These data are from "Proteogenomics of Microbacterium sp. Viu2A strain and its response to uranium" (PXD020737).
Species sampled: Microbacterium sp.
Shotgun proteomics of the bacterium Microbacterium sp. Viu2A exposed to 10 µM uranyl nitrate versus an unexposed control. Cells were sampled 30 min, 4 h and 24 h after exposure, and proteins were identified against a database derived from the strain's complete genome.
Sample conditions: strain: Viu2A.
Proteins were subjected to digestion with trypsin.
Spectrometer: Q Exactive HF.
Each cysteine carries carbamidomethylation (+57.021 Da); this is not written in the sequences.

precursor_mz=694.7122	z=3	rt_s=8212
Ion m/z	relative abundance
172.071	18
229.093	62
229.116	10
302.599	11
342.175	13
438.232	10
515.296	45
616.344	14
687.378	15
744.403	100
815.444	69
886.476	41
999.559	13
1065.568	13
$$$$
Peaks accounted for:
  515.296 y5
  616.344 y6 +T
  687.378 y7 +A
  744.403 y8 +G
  815.444 y9 +A
  886.476 y10 +A
  999.559 y11 +I
  172.071 b2 +NG
  229.093 b3 +G
  342.175 b4 +L
  438.232 b5-NH3
  1065.568 b11-H2O
Possible peptides:
1. NGGLLEVVEATIAAGATPATAR (good)
Formula: C89H152N26O31 | Calculated mass: 2081.1117 Da | From protein: Aspartyl/glutamyl-tRNA(Asn/Gln) amidotransferase subunit B (gatB, A0A4Y4B2E5) | Protein positions: 351-372 | Order not shown by the fragments: N1-G2, L5-T11, P18-R22